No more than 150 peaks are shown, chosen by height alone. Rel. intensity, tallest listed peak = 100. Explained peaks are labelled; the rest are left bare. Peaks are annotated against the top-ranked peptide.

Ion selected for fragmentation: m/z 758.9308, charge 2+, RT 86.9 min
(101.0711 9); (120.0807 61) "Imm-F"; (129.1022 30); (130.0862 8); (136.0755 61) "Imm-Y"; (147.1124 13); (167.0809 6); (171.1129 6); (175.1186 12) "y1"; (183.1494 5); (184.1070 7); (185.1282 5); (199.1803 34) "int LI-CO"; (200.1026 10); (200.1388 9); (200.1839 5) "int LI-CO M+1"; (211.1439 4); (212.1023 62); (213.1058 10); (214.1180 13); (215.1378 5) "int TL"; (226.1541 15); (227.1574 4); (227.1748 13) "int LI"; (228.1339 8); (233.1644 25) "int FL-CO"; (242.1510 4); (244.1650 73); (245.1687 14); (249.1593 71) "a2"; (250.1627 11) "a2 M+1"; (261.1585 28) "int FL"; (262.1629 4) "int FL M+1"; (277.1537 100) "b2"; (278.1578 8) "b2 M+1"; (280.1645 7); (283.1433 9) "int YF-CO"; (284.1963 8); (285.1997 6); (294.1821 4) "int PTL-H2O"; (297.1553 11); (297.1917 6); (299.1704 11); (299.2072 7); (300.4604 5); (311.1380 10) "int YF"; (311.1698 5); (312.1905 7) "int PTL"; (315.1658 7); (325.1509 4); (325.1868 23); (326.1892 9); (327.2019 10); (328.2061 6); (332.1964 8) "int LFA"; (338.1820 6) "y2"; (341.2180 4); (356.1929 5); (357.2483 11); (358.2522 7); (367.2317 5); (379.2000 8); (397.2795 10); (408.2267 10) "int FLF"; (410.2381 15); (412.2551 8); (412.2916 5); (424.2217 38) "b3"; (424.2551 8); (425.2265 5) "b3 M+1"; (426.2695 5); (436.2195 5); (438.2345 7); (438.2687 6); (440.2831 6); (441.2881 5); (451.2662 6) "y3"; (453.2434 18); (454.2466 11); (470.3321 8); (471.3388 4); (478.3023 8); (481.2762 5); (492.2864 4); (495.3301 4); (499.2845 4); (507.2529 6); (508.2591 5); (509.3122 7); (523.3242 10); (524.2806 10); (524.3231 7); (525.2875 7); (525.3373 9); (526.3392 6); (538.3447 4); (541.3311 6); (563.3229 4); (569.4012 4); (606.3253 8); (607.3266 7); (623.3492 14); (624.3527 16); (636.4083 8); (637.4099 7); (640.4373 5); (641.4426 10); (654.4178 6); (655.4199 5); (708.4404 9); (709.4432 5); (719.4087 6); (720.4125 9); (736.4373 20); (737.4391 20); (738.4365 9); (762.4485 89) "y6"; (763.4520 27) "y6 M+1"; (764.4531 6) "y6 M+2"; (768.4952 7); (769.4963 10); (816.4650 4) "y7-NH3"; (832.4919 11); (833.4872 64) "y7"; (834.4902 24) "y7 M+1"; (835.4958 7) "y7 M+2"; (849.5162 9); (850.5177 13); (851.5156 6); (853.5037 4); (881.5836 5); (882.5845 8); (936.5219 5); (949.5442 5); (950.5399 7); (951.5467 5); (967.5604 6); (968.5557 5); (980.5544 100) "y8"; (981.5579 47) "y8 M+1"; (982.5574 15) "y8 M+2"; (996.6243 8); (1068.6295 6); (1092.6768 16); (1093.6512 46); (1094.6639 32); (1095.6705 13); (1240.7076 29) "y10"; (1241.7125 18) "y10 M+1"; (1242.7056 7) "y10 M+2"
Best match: LYFLFAPTLIYR
Estimated confidence: firm, 99%
Other contenders: none
Elemental formula: C78H113N15O16
Error: -1.3 ppm
Cleavages seen: 8 of 11
Source protein: Sterol O-acyltransferase 1 (Soat1, Q61263)
Residues: 288-299
Taxon: Mus musculus

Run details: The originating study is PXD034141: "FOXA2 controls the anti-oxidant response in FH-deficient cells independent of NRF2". The sample was taken from Mus musculus. Recorded for this sample: strain: Fh1fl/fl cell line; material: cells; genotype: wild type (Fh1 floxed); time: 48 hours culture; extract: RIME immunoprecipitation, on-bead tryptic digest. Cleaved with trypsin. Precursors were fragmented using HCD; instrument: Q Exactive HF.